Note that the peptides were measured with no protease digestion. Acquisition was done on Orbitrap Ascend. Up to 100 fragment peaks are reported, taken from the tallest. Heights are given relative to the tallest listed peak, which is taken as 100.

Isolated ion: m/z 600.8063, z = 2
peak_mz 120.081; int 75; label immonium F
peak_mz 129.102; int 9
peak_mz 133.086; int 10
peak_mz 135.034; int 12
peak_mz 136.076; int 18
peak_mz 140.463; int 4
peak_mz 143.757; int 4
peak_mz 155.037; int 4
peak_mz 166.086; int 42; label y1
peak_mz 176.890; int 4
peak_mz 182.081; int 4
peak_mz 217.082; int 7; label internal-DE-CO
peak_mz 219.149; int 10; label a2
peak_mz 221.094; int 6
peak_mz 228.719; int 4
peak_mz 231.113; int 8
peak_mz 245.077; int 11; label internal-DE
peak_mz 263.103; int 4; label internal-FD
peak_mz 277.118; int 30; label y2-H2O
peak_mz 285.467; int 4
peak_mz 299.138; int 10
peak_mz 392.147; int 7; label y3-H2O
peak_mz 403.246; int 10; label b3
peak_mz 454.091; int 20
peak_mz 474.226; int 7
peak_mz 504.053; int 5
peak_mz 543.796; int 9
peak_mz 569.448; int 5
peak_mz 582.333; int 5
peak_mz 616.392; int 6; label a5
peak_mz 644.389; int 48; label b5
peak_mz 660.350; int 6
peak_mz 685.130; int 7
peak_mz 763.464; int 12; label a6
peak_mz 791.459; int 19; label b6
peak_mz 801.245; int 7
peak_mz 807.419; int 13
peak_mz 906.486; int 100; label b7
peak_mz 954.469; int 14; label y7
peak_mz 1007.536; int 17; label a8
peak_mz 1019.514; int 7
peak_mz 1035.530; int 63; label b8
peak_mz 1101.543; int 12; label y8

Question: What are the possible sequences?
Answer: VFRLQFDEF (0.99)

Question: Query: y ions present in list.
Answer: y1, y7 and y8.

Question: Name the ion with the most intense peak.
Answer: The ion observed at m/z 906.486 is b7. It represents the first 7 residues (VFRLQFD), charge 1+.